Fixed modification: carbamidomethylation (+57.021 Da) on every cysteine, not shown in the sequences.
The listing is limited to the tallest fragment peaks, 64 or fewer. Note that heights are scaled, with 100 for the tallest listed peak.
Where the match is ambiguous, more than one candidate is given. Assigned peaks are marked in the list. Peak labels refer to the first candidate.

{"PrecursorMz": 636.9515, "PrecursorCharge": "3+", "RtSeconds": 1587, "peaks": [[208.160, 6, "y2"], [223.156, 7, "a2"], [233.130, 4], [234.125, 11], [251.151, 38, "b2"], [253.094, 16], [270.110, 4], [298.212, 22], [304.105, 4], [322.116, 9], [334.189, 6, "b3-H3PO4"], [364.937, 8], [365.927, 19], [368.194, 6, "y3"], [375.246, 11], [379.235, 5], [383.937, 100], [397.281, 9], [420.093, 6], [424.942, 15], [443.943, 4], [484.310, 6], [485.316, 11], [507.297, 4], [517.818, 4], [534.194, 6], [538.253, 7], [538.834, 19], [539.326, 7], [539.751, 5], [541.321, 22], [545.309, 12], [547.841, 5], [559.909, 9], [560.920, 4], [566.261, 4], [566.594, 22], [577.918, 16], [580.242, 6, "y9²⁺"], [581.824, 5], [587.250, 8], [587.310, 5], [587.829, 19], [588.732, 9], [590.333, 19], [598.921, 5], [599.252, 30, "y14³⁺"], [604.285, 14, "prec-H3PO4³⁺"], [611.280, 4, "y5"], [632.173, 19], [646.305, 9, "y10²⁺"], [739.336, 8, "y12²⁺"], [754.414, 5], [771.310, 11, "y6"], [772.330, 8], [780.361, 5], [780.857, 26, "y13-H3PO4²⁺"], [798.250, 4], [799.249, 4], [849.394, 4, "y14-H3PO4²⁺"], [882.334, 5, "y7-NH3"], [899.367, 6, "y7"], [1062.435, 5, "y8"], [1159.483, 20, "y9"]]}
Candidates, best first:
  IHT(+79.97)GEK(+4.03)PYQCNECGK(+4.03), 0.80
  LHT(+79.97)GEK(+4.03)PYQCNECGK(+4.03), 0.10
I/L variants: identical fragment masses.
Neutral mass: 1907.833 Da

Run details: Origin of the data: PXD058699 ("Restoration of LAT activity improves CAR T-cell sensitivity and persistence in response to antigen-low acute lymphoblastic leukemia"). Organism of origin: Homo sapiens. The sample: strain: Jurkat (CD22BBz CAR clone) co-incubated with NALM6; material: cells; time: 15 min co-incubation; extract: phosphopeptides (TiO2 and Fe-NTA enrichment); fraction: high pH fraction 11. Proteins were digested with trypsin. The peptide ions were fragmented by HCD; the mass spectrometer was Q Exactive HF-X.